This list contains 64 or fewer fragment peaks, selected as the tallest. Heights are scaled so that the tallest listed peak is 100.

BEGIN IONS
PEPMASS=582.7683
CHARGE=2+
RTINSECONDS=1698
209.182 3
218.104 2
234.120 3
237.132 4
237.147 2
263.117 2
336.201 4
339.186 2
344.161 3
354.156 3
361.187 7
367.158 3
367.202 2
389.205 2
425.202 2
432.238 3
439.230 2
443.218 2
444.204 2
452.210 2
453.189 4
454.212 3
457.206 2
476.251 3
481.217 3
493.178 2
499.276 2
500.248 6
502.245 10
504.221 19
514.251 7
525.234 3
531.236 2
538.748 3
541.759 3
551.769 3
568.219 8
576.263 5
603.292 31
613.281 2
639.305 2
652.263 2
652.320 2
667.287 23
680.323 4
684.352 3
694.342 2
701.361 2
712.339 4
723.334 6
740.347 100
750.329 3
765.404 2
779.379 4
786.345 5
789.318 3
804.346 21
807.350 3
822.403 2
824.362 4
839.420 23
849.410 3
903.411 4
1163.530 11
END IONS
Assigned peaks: 453.189 [y3] | 568.219 [y4] | 667.287 [y5] | 804.346 [y6] | 903.411 [y7] | 452.210 [y7^2] | 361.187 [b3] | 712.339 [b6] | 504.221 [y4-CH4SO] | 603.292 [y5-CH4SO] | 740.347 [y6-CH4SO] | 839.420 [y7-CH4SO] | 344.161 [b3-NH3] | 481.217 [b4-NH3] | 234.120 [a2] | 336.201 [VHV internal] | 493.178 [VDM[Oxidation]M internal]
First choice: NFVHVDM[Oxidation]MR
Posterior probability: 0.55
Other possibilities: NFVHVDMM[Oxidation]R, probability 0.45
The peaks do not settle the modification site.
Measured neutral mass: 1163.522 Da

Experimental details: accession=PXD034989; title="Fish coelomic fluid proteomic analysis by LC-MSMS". Digestion: trypsin. Acquisition was done on timsTOF Pro.